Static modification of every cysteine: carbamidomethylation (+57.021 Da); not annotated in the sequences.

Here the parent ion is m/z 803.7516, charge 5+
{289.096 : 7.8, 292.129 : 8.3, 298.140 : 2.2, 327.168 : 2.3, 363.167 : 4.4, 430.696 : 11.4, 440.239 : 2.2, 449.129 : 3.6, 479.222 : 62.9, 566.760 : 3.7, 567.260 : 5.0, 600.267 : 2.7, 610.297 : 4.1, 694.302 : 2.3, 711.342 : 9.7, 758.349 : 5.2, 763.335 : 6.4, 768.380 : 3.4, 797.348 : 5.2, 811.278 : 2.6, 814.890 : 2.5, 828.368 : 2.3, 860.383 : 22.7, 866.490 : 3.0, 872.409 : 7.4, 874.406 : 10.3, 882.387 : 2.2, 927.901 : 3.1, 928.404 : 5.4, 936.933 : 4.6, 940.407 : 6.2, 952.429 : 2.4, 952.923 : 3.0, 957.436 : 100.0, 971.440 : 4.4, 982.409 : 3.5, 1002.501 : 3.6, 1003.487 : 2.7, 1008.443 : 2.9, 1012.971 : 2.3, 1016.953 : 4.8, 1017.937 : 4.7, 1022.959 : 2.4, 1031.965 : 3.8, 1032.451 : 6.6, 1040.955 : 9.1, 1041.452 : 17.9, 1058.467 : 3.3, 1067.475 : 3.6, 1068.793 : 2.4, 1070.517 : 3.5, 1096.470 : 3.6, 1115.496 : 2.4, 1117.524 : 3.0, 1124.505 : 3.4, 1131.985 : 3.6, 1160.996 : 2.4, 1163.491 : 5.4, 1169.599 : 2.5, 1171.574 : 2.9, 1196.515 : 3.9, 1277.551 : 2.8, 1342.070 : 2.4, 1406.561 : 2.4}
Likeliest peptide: GSFACQCPPGYQKRGEQCVDIDECTIPPYCHQR as its M+1 isotope
Estimated confidence: 90%
Chemical formula: C167H253N51O55S5 | Share of listed intensity explained: 56% | Cleavages seen: 12 of 32 | Protein's organism: Homo sapiens | Residues whose order the peaks leave open: G1-F3, C5-D20, I21-D22, H31-R33
Annotated peaks:
  957.436 y7
  479.222 y7 2+
  860.383 y6
  430.696 y6 2+
  292.129 b3
  289.096 int(CQ)
  763.335 y5
  940.407 y7-NH3
  1163.491 b20 2+
  363.167 b4
  449.129 int(CQC)
  1070.517 y8
  1171.574 y9
  1277.551 b22 2+
  600.267 y4
  1342.070 b23 2+
  440.239 y3

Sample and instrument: The sample was sourced from Homo sapiens. The sample: strain: primary adipose-derived stem cells; medium: StemPro E8 serum- and albumin-free medium; time: 24 h preconditioning; method: nanoUPLC C18 reversed phase, Q Exactive Plus, positive mode, label-free. The digestion used trypsin. MS2 fragmentation method: HCD.